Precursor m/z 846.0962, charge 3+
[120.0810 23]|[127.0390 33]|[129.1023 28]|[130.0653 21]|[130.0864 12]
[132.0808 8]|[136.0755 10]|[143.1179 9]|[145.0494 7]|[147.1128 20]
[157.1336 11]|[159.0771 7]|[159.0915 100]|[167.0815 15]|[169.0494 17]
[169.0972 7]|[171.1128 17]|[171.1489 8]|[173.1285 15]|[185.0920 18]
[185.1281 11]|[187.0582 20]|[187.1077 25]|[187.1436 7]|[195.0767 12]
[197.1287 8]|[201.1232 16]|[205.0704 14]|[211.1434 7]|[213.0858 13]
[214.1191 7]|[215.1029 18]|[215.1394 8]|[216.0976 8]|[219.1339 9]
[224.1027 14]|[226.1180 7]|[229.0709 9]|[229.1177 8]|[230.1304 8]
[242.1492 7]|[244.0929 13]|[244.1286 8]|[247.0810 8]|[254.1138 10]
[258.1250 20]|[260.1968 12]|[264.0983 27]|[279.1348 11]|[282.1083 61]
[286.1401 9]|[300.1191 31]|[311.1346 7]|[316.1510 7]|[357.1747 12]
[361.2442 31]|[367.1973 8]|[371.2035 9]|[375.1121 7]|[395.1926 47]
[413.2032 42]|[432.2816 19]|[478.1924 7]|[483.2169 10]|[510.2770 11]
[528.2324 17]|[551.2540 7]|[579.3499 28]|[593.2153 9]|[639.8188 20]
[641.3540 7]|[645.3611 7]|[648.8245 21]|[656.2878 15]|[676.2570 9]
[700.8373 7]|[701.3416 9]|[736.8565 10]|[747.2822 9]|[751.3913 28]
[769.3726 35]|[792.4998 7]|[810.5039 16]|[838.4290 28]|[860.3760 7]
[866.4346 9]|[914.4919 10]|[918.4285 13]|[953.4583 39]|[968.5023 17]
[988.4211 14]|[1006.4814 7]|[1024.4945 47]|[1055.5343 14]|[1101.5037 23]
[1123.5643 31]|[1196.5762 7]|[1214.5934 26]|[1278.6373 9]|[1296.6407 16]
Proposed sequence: (+27.99)-PSSLDQLKASGTTVVADSGDFATIK (90%)
Modifications: formylation on the N-terminus; Elemental formula: C109H178N28O41; Error: -1.4 ppm; Explained intensity: 54%; Cleavages seen: 18 of 24; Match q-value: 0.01; Protein match: Transaldolase (AA0117_g5183, A0A177DIQ1); Location: 2-26; Order taken from the database: P1-S2, K8-A9, G11-V14, G19-D20
Peak identities: 147.1128 is y1, 260.1968 is y2, 361.2442 is y3, 432.2816 is y4, 579.3499 is y5, 751.3913 is y7, 838.4290 is y8, 953.4583 is y9, 1024.4945 is y10, 1123.5643 is y11, 213.0858 is b2, 300.1191 is b3, 413.2032 is b4, 528.2324 is b5, 656.2878 is b6, 769.3726 is b7, 968.5023 is b9, 1055.5343 is b10, 129.1023 is y1-H2O, 130.0864 is y1-NH3, 367.1973 is y7-H2O^2+, 1006.4814 is y10-H2O, 195.0767 is b2-H2O, 282.1083 is b3-H2O, 395.1926 is b4-H2O, 1196.5762 is b12-NH3, 1296.6407 is b13-H2O, 648.8245 is b13-H2O^2+, 185.0920 is a2, 143.1179 is internal-VA-CO, 159.0771 is internal-AS, 171.1128 is internal-VA, 173.1285 is internal-SL-CO, 187.1436 is internal-TI-CO, 197.1287 is internal-TI-H2O, 201.1232 is internal-SL, 215.1394 is internal-TI, 216.0976 is internal-ASG, 229.1177 is internal-LD, 242.1492 is internal-QL, 244.0929 is internal-DQ, 286.1401 is internal-VAD, 316.1510 is internal-SLD, 357.1747 is internal-LDQ, 375.1121 is internal-DSGD, 120.0810 is imm(F)

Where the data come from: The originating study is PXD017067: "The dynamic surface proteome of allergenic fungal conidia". Sample conditions: organism: Alternaria alternata; material: resting conidia. enzyme=trypsin. The mass spectrometer used for acquisition was Q Exactive.